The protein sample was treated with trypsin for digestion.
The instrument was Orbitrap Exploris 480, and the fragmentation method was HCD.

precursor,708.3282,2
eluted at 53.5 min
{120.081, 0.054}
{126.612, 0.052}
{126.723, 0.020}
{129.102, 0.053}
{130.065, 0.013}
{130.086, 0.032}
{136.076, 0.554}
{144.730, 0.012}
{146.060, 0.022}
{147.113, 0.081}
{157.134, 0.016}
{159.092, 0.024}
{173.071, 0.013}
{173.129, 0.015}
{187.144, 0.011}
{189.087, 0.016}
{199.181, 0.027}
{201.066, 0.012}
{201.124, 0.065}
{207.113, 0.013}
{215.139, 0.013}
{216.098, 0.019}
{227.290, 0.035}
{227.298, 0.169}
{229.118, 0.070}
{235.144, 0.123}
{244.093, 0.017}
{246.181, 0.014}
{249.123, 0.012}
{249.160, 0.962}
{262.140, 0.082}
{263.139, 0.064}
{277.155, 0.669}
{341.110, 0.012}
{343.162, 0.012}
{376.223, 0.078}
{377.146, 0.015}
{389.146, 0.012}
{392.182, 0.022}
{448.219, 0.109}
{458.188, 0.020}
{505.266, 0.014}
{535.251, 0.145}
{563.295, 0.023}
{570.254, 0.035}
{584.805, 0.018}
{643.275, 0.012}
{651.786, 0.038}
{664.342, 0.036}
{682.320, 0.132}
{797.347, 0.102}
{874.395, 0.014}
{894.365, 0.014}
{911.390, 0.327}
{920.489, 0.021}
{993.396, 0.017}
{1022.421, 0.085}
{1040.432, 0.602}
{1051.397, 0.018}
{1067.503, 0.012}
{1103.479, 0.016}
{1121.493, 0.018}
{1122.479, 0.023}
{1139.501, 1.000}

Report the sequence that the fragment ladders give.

Precursor (2+) at m/z 708.3282: neutral mass 1414.642 Da.

With water plus a proton (19.018) as the starting point, the y ladder from the C-terminus reads:
y1 147.113: +128.095 = K
y2 262.140: +115.027 = D
y3 448.219: +186.079 = W
y4 535.251: +87.032 = S
y5 682.320: +147.069 = F
y6 797.347: +115.027 = D
y7 911.390: +114.043 = N
y8 1040.432: +129.042 = E
y9 1139.501: +99.069 = V
The last y ion falls 276.15 short of MH+, which corresponds to maybe L/I + Y; order not shown

Here is the b series, read from the N-terminus and starting from a proton (1.007):
b2 277.155: +276.148 = maybe L/I + Y; order not shown
b3 376.223: +99.068 = V
b4 505.266: +129.043 = E

Together the steps give [276.148 Da]VENDFSWDK, with each open stretch written as its mass.

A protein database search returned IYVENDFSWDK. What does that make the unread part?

276.148: IY, 276.147 by calculation
Its calculated mass is 1414.640 Da, and the precursor gives 1414.642.

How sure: 99%
Peaks accounted for: immonium F 120.081; y1-H2O 129.102; y1-NH3 130.086; immonium Y 136.076; y1 147.113; immonium W 159.092; internal VE-CO 201.124; internal EN-CO 216.098; internal VE 229.118; internal YV-CO 235.144; internal EN 244.093; a2 249.160; y2 262.140; internal YV 263.139; b2 277.155; internal VEN 343.162; b3 376.223; internal NDF 377.146; internal SWD 389.146; internal YVE 392.182; y3 448.219; internal VEND 458.188; b4 505.266; y4 535.251; y9^2+ 570.254; y10-NH3^2+ 643.275; y10^2+ 651.786; y5 682.320; y6 797.347; y7-NH3 894.365; y7 911.390; y8-H2O 1022.421; y8 1040.432; y9-H2O 1121.493; y9-NH3 1122.479; y9 1139.501